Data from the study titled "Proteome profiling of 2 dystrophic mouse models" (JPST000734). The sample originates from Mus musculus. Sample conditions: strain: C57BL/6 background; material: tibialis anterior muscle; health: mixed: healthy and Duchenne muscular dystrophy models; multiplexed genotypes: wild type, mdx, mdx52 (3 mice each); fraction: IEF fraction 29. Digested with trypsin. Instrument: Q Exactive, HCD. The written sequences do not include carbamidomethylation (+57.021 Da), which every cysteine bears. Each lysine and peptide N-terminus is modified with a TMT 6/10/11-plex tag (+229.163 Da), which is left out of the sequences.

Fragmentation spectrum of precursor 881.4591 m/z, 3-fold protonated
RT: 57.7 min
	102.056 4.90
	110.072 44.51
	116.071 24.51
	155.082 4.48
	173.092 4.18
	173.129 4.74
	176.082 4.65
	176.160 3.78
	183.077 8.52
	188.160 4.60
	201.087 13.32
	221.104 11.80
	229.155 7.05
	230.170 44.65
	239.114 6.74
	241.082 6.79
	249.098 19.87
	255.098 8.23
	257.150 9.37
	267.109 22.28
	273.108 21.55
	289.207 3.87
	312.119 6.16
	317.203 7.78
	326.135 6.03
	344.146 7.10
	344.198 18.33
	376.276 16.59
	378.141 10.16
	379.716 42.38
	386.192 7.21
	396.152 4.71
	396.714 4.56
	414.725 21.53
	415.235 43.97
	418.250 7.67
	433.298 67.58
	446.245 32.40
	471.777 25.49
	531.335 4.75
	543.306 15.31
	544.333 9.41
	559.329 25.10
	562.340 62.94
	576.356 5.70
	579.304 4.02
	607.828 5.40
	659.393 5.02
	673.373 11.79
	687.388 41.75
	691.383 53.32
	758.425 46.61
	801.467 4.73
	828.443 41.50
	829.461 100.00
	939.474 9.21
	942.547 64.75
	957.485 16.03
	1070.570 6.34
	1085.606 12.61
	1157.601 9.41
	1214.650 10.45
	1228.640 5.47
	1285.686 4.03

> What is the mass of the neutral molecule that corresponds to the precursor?
Subtract 1.00728 from the m/z and multiply the result by 3: 2641.355 Da.

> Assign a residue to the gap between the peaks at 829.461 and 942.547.
Gap of 113.086 observed, consistent with residue mass 113.084 for leucine or isoleucine (L/I).

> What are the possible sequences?
SELQAALE[Methyl]EAEASLEHEEGK, probable, 90%

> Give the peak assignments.
imm. E (102.056), imm. H (110.072), internal-EA-28 (173.092), internal-EA-18 (183.077), internal-EA (201.087), internal-LE[Methyl]-28 (229.155), intact tag (230.170), internal-EH-28 (239.114), internal-EH-18 (249.098), internal-E[Methyl]E-18 (255.098), internal-LE[Methyl] (257.150), internal-EH (267.109), internal-E[Methyl]E (273.108), a1 (289.207), b1 (317.203), internal-E[Methyl]EA-18 (326.135), internal-E[Methyl]EA (344.146), y1 (376.276), internal-EHE-18 (378.141), internal-LE[Methyl]E (386.192), internal-EHE (396.152), y5^2 (414.725), a2 (418.250), y2 (433.298), b2 (446.245), a3 (531.335), y3-18 (544.333), b3 (559.329), y3 (562.340), y8^2 (579.304), a4 (659.393), y4-18 (673.373), b4 (687.388), y4 (691.383), b5 (758.425), a6 (801.467), y5 (828.443), b6 (829.461), y6-18 (939.474), b7 (942.547), y6 (957.485), y7 (1070.570), b8 (1085.606), y8 (1157.601), b9 (1214.650), y9 (1228.640), b10 (1285.686)

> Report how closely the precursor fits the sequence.
With a calculated m/z of 881.4569, the error comes to +2.5 ppm.

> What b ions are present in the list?
b1, b2, b3, b4, b5, b6, b7, b8, b9 and b10.

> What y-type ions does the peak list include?
y1, y2, y3, y4, y5, y6, y7, y8 and y9.

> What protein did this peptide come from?
Myosin-1 (Myh1, Q5SX40), residues 1545 to 1564.